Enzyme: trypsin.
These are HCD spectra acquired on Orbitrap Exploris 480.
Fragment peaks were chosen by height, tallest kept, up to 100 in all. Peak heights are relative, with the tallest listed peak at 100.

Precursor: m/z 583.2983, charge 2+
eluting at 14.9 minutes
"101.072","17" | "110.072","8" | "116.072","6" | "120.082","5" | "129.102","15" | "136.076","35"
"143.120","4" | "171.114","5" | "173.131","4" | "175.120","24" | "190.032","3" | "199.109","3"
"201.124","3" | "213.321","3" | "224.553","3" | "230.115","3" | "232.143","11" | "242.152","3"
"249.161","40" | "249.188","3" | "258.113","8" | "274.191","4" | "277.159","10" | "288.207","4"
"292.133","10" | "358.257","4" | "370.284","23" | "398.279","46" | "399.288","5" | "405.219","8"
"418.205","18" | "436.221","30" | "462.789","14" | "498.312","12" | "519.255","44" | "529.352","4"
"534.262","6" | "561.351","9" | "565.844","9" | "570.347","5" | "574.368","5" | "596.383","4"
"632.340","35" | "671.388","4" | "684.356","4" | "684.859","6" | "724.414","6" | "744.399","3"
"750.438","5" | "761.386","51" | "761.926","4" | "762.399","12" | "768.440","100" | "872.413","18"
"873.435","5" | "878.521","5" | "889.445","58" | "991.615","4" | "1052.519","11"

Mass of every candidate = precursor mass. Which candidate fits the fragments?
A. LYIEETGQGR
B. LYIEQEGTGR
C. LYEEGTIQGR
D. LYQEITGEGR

Answer: D (LYQEITGEGR).

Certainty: 99%
Identified fragments:
- immonium Q, 101.072
- immonium Y, 136.076
- y(1)+, 175.120
- int. QE-CO, 230.115
- y(2)+, 232.143
- a(2)+, 249.161
- int. QE, 258.113
- b(2)+, 277.159
- int. YQ, 292.133
- b(3)+, 405.219
- y(4)+, 418.205
- y(8)-H2O++, 436.221
- y(5)+, 519.255
- b(4)+, 534.262
- y(6)+, 632.340
- y(7)+, 761.386
- y(8)-NH3+, 872.413
- y(8)+, 889.445
- y(9)+, 1052.519